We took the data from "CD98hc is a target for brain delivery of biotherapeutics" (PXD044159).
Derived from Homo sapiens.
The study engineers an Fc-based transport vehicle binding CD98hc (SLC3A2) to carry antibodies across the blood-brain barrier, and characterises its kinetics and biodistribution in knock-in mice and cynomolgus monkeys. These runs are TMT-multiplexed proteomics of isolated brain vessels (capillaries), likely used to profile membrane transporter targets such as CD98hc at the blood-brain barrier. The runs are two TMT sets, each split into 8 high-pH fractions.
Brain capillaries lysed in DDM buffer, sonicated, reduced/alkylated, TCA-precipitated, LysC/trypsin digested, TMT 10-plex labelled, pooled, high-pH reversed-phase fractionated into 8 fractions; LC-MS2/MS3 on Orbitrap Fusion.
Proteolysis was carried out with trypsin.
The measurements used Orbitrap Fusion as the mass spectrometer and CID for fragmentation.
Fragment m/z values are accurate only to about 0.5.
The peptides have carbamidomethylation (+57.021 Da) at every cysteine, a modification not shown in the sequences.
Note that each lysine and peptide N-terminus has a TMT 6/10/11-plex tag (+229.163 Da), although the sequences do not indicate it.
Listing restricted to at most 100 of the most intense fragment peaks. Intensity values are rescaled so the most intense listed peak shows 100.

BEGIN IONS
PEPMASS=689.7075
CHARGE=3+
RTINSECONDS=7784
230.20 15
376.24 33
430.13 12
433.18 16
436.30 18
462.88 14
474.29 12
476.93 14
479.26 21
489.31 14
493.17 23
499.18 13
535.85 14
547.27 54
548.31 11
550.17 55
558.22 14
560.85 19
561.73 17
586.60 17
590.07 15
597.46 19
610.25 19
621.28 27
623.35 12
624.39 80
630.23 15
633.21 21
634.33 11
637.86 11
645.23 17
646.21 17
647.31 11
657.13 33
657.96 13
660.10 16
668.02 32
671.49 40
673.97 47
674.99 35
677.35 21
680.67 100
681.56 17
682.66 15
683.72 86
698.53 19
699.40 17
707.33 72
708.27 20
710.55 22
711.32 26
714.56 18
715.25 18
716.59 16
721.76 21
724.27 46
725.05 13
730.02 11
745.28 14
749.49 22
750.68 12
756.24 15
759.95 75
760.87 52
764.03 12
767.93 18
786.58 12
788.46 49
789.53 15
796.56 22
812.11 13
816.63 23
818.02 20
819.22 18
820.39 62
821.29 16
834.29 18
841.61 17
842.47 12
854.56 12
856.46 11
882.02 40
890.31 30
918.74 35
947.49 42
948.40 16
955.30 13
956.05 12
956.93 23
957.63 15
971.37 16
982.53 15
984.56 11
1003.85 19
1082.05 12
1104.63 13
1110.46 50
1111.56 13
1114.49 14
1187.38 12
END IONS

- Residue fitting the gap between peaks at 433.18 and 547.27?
  A difference of 114.09 is observed; it matches asparagine (N), residue mass 114.04.

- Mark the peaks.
  376.24: y1 | 433.18: y2 | 547.27: y3 | 707.33: y4 | 820.39: y5 | 560.85: y7²⁺ | 430.13: b2 | 947.49: b7 | 474.29: b7²⁺ | 1110.46: b8 | 624.39: b9²⁺ | 680.67: b10²⁺ | 818.02: b12²⁺ | 683.72: precursor-H2O³⁺ | 548.31: y3 M+1 | 708.27: y4 M+1 | 821.29: y5 M+1 | 948.40: b7 M+1 | 1111.56: b8 M+1

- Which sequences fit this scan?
  EALGSFIYHLCNGK [high]

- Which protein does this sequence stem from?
  Integral membrane protein 2C (ITM2C, Q9NQX7), residues 212 to 225.

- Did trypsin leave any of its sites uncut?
  The peptide contains none.